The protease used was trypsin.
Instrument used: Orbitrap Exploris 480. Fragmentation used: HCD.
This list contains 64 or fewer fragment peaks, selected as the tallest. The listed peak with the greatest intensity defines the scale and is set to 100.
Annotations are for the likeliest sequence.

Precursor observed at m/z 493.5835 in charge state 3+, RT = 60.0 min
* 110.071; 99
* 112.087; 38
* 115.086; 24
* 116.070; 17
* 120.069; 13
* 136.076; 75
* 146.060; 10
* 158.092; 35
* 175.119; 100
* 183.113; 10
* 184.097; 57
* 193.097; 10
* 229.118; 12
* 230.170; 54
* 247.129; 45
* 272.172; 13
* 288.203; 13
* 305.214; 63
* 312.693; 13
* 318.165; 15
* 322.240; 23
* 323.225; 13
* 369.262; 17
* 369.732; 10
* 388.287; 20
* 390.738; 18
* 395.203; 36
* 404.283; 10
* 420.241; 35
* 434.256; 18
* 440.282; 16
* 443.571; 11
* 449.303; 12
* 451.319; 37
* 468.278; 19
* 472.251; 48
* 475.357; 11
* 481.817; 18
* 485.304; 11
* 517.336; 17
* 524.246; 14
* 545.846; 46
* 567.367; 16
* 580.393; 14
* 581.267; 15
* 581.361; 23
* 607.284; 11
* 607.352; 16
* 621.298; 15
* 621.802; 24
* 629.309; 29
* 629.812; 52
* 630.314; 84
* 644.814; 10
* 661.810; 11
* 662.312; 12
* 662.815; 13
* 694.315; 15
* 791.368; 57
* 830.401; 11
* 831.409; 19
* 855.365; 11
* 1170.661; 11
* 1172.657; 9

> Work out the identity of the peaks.
175.119: y1+ +R | 395.203: y3+ +GY | 524.246: y4+ +E | 855.365: y7+ +PSM(ox) | 468.278: b1+ +(tmtpro)-Y | 312.693: b2++ +R | 158.092: y1-NH3+ | 607.284: y5-CH4SO+ | 694.315: y6-CH4SO+ | 791.368: y7-CH4SO+ | 607.352: b2-NH3+ | 440.282: a1+ | 472.251: p-CH4SO+++ | 112.087: R-NH3 immonium | 136.076: Y immonium | 305.214: intact tag

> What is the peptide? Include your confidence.
(tmtpro)-YRPSM(ox)EGYR
Assignment confidence: 0.99